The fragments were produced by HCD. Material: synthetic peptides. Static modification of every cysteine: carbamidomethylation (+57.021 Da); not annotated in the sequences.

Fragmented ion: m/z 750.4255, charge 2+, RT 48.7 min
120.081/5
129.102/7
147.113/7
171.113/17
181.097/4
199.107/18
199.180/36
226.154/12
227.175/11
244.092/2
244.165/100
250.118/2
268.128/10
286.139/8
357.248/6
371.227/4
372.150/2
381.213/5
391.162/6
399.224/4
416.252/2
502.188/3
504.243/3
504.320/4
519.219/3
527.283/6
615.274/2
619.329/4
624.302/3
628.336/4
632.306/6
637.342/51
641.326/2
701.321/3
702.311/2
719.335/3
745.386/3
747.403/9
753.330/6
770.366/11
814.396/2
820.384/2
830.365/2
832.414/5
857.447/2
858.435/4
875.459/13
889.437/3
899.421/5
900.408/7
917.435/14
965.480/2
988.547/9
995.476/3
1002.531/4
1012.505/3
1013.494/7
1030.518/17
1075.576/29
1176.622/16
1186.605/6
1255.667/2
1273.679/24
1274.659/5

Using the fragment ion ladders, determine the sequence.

Precursor m/z 750.4255 at 2+ works out to 1498.836 Da neutral mass.

y ions in order from the C-terminus, measured from water plus a proton (19.018):
y1 147.113: +128.095 = K
y2 244.165: +97.052 = P
y3 357.248: +113.083 = L/I
y4 504.320: +147.072 = F
y6 747.403: +243.083 = a gap that fits D + Q, or E + N, or G + W (order open)
y7 875.459: +128.056 = Q
y8 988.547: +113.088 = L/I
y9 1075.576: +87.029 = S
y10 1176.622: +101.046 = T
y11 1273.679: +97.057 = P
Gap between the last y ion and the whole peptide (MH+): 226.16 = tentatively L/I + L/I

Result: (226.16 Da)PTSLQ(243.083 Da)FLPK, incomplete where a mass is shown. Any L could be I.

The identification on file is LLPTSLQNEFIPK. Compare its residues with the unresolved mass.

LL accounts for the 226.16 gap (calc. 226.168).
NE accounts for the 243.083 gap (calc. 243.086).
The peptide's calculated mass is 1498.840 Da.

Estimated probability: 99%
Interpreted peaks: y1 at 147.113, y2 at 244.165, y3 at 357.248, y4 at 504.320, y6 at 747.403, y7 at 875.459, y8 at 988.547, y9 at 1075.576, y10 at 1176.622, y11 at 1273.679, y11++ at 637.342, b2 at 227.175, y1-H2O at 129.102, y2-H2O at 226.154, y7-H2O at 857.447, y7-NH3 at 858.435, y11-H2O at 1255.667, y11-H2O++ at 628.336, a2 at 199.180, int(PT-CO) at 171.113, int(PT-H2O) at 181.097, int(PT) at 199.107, int(NE) at 244.092, int(PTS-H2O) at 268.128, int(PTS) at 286.139, int(QNE) at 372.150, int(NEF) at 391.162, int(LPTS) at 399.224, int(NEFI) at 504.243, int(QNEF) at 519.219, int(PTSLQ) at 527.283, int(PTSLQN) at 641.326, imm. F at 120.081